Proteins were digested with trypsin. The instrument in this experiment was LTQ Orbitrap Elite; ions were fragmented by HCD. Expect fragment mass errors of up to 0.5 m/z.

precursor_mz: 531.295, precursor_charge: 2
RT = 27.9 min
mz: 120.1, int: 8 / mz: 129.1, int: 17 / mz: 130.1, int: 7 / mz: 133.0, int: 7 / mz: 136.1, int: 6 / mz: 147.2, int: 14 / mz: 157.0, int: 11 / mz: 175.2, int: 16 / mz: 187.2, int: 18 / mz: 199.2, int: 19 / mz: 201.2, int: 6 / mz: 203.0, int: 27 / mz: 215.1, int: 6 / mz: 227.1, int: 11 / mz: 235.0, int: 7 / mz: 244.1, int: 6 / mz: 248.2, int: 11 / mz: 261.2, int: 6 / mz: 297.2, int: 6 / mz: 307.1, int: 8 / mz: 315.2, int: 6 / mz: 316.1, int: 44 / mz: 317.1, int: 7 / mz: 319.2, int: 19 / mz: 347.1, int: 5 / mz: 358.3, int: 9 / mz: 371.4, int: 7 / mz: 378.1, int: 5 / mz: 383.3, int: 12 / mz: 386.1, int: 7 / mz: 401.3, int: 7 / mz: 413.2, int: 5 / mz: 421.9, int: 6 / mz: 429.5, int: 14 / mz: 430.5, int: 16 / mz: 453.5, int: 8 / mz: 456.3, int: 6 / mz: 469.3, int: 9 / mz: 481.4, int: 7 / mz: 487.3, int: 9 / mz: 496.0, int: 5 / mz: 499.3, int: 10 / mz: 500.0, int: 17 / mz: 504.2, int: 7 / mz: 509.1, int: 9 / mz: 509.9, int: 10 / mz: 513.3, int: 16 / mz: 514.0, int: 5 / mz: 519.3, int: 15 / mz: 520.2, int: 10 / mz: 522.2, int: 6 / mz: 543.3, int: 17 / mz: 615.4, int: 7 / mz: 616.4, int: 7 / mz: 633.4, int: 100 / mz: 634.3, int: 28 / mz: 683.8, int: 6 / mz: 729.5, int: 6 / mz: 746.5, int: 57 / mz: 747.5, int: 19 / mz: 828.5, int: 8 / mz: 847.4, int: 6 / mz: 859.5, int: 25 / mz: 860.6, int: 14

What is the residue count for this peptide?
Its length is 10 residues.

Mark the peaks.
129.1 = y1-H2O+, 147.2 = y1+, 175.2 = a2+, 203.0 = b2+, 248.2 = y2+, 316.1 = b3+, 319.2 = y3+, 401.3 = a4+, 430.5 = y8++, 519.3 = y5+, 543.3 = b5+, 615.4 = y6-H2O+, 633.4 = y6+, 634.3 = y6+ iso1, 729.5 = y7-NH3+, 746.5 = y7+, 747.5 = y7+ iso1, 859.5 = y8+, 860.6 = y8+ iso1

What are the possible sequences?
- SDLINSIATK (prob. 0.99)

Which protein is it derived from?
Histone family protein DNA-binding protein (Ccel_2424, B8I5L8, Ruminiclostridium cellulolyticum), residues 4 to 13.

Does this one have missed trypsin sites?
The peptide contains none.

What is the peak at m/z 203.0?
The ion b2+ accounts for m/z 203.0: the first 2 residues (SD), charge 1+.